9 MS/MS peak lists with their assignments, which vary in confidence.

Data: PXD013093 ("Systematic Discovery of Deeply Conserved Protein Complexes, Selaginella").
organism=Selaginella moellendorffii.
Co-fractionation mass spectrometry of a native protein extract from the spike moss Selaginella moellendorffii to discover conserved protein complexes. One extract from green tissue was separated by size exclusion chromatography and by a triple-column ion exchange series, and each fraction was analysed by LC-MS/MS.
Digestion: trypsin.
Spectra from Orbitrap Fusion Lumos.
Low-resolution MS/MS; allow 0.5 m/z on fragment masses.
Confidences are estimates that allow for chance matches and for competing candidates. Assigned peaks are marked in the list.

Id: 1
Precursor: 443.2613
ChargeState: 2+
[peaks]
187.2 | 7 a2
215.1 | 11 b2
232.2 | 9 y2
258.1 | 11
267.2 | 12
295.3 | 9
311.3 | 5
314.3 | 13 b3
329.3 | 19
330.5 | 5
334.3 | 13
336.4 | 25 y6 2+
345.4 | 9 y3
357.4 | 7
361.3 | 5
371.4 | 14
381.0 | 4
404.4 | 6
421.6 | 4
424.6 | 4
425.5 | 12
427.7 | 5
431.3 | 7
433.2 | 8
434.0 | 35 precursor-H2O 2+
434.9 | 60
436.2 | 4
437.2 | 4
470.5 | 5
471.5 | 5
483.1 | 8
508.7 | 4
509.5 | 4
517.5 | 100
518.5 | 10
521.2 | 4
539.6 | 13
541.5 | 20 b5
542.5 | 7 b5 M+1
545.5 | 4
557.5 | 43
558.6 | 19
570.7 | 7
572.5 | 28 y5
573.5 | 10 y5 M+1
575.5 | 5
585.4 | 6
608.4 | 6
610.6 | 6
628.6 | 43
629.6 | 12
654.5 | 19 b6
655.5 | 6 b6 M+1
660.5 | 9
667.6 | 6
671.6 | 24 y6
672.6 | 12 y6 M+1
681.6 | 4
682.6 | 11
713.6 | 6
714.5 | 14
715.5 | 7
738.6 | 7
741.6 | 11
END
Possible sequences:
- DVVQVLGR (prob. 80%)
- something else (prob. 20%)

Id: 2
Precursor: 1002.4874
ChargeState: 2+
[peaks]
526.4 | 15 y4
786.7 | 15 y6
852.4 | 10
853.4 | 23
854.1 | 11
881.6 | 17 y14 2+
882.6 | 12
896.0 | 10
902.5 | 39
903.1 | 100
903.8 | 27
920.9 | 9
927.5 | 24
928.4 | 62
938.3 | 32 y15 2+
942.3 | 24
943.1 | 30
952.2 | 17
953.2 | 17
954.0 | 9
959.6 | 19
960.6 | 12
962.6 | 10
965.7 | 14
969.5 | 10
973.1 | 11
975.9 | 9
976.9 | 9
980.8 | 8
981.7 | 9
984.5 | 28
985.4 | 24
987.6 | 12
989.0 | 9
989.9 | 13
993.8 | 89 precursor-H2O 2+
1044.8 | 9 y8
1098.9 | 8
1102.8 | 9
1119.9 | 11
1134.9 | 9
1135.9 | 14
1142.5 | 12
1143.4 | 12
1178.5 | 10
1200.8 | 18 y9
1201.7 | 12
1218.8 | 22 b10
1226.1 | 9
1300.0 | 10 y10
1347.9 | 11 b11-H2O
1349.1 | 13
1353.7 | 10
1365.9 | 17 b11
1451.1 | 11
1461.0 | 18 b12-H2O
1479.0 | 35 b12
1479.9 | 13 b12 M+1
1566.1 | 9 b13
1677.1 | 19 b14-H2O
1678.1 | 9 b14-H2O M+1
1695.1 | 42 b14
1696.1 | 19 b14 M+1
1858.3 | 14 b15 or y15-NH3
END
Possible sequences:
- ELGFEEVREEFISEYK (prob. 99%)
Modifications: none
Elemental formula: C91H134N20O31
Mass error: +3.9 ppm
Intensity explained: 36%
Bonds covered: 10 of 15
Organism: Selaginella moellendorffii
Residues the ladder does not order: G3-E6, Y15-K16

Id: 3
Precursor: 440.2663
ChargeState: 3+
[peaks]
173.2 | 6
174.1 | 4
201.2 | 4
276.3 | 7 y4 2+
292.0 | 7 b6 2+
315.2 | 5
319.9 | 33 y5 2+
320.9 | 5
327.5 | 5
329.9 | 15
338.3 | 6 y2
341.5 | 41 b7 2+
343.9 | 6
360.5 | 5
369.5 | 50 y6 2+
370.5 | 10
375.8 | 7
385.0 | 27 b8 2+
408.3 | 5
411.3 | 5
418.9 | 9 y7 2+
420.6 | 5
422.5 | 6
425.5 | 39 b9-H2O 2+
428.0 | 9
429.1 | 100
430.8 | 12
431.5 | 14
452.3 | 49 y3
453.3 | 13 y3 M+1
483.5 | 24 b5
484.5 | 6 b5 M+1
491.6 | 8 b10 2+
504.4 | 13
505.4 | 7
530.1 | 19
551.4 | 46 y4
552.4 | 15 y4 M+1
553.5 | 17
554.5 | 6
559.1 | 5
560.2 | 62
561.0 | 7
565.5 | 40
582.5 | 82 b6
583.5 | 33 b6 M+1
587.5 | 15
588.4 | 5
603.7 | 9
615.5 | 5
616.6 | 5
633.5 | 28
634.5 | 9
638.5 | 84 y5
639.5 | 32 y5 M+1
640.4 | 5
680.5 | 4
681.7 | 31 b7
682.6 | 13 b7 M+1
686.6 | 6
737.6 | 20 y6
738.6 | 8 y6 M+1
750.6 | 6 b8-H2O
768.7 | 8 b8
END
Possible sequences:
- KLGAIVVSVNYR (prob. 90%)
- KLGALVVSVNYR (prob. 5%)
Modifications: none
Elemental formula: C60H103N17O16
Mass error: +0.2 ppm
Intensity explained: 58%
Bonds covered: 6 of 11
Residues the ladder does not order: K1-I5, Y11-R12

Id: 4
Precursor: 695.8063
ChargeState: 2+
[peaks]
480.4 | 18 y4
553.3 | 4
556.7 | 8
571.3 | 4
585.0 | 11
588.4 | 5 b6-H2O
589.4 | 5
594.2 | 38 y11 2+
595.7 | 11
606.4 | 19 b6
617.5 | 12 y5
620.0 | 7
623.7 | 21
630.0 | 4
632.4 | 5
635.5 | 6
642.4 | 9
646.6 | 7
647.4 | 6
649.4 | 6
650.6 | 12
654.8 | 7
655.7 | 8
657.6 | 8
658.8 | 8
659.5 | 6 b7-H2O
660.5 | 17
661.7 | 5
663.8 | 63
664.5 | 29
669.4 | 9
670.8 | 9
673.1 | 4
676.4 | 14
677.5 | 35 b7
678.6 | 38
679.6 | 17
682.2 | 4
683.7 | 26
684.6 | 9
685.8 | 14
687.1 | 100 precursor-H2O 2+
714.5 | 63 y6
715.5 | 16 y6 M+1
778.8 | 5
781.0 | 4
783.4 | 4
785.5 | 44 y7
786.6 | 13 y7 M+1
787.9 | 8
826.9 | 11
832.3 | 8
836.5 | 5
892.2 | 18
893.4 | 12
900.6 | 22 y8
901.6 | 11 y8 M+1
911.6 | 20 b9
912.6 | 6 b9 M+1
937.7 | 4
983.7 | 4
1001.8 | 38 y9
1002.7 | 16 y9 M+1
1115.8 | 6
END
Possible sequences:
- GFGQTDAPHGM(+15.99)EK (prob. 99%)
Modifications: oxidation on M11
Elemental formula: C58H87N17O21S
Mass error: -0.2 ppm
Intensity explained: 49%
Bonds covered: 7 of 12
Organism: Selaginella moellendorffii
Residues the ladder does not order: G1-F2, G3-Q4, G10-K13

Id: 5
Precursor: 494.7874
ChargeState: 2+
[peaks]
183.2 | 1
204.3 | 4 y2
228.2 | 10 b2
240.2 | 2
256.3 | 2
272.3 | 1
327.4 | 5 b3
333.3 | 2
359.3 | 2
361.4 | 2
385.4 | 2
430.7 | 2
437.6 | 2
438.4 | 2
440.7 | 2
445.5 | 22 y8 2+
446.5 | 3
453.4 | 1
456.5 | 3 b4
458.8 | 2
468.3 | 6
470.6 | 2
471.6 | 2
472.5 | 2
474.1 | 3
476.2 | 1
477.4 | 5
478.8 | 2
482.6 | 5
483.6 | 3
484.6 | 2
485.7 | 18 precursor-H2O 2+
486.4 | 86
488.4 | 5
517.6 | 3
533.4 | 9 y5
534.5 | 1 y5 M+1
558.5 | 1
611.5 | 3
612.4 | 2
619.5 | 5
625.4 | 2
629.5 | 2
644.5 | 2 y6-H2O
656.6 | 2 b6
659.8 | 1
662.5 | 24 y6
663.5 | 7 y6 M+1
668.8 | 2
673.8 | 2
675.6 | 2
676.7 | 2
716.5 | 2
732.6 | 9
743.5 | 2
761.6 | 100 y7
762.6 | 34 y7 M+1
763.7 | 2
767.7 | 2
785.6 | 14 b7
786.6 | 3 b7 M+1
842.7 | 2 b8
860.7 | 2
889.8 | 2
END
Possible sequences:
- VKVESLEGK (prob. 99%)
Modifications: none
Elemental formula: C43H77N11O15
Mass error: +0.2 ppm
Intensity explained: 56%
Bonds covered: 7 of 8
Residues the ladder does not order: S5-L6

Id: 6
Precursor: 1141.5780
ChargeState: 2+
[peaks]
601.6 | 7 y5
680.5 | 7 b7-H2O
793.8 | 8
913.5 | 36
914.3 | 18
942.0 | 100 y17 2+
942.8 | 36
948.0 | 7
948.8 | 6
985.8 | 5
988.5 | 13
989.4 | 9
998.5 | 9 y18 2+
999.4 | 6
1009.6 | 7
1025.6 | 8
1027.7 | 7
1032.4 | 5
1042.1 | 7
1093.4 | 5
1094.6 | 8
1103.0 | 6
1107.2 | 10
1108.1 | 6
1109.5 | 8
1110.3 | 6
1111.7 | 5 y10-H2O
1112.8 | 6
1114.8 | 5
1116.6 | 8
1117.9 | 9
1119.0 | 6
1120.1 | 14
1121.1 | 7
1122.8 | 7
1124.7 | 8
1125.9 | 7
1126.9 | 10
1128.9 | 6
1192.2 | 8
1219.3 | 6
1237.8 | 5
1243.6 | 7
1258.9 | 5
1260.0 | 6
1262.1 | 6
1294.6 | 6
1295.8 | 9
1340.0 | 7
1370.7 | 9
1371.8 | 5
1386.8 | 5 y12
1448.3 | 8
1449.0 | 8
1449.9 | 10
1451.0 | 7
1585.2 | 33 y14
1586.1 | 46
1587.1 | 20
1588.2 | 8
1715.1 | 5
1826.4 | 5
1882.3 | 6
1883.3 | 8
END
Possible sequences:
- AESLPAEPTQEDDQAVTILVR (prob. 90%)
Modifications: none
Elemental formula: C97H160N26O37
Mass error: -1.0 ppm
Intensity explained: 24%
Bonds covered: 5 of 20
Organism: Selaginella moellendorffii
Residues the ladder does not order: A1-S3, P5-E7, P8-T9, Q10-V16, T17-R21

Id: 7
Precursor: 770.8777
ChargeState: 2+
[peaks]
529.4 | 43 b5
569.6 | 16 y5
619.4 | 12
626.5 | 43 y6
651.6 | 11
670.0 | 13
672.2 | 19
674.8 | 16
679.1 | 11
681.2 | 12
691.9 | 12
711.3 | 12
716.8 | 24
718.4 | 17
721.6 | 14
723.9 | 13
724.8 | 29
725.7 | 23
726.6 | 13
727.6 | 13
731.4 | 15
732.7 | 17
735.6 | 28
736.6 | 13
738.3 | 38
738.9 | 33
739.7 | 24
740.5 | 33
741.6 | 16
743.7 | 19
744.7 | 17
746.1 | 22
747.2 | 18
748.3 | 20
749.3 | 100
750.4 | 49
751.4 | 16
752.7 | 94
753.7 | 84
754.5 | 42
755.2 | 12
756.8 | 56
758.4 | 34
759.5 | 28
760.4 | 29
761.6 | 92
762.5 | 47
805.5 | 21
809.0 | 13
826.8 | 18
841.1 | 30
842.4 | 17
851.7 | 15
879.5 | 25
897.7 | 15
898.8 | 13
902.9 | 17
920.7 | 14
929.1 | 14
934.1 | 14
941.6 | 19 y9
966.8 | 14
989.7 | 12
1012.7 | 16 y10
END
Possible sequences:
- ALQSEADTVGYTASK (prob. 99%)
Modifications: none
Elemental formula: C65H105N17O26
Mass error: -0.5 ppm
Intensity explained: 8%
Bonds covered: 4 of 14
Organism: Selaginella moellendorffii
Residues the ladder does not order: A1-E5, D7-V9, Y11-K15

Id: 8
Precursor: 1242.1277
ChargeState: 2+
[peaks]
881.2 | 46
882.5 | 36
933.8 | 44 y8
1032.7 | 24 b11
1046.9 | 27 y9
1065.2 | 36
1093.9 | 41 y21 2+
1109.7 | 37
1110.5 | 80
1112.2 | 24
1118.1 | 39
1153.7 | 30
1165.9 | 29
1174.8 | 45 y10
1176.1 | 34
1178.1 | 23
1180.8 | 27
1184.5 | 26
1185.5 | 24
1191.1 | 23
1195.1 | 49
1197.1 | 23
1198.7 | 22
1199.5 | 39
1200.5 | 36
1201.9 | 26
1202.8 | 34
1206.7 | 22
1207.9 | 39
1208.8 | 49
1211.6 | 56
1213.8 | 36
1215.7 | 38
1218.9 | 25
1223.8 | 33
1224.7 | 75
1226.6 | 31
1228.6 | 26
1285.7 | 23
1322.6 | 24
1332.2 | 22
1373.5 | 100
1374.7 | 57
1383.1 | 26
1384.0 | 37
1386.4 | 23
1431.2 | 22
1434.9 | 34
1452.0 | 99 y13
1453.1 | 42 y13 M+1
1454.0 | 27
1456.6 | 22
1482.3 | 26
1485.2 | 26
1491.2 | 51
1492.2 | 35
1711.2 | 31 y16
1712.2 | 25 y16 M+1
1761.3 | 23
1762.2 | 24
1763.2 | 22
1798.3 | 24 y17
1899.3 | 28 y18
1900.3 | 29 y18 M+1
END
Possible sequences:
- SPLSSITSGSDGGYQLSLFEGKPR (prob. 90%)
Modifications: none
Elemental formula: C108H171N29O38
Mass error: +2.8 ppm
Intensity explained: 20%
Bonds covered: 8 of 23
Organism: Selaginella moellendorffii
Residues the ladder does not order: S1-L3, S4-I6, G9-D11, G12-Y14, S17-R24

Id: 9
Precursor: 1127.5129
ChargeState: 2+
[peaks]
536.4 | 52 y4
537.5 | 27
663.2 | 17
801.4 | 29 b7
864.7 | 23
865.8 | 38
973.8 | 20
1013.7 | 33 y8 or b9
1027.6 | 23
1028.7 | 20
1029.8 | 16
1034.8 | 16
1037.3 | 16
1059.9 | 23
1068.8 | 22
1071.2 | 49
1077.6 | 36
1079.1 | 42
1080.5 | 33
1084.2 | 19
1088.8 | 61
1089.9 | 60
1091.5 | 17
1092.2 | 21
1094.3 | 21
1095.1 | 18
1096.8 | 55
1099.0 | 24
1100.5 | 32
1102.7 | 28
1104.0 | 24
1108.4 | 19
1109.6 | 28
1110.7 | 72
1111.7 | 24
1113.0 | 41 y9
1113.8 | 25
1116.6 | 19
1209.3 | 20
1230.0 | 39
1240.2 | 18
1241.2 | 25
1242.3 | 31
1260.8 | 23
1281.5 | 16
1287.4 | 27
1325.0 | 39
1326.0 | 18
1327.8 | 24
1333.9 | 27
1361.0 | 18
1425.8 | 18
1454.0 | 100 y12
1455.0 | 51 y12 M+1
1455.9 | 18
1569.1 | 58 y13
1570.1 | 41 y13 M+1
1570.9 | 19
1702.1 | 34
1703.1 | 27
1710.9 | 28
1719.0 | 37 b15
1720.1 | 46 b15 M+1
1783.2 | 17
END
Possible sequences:
- TNQENVDPDEVYSQVPYEK (prob. 90%)
Modifications: none
Elemental formula: C97H144N24O38
Mass error: +1.7 ppm
Intensity explained: 25%
Bonds covered: 4 of 18
Residues the ladder does not order: T1-V6, P8-E10, V11-V15, P16-K19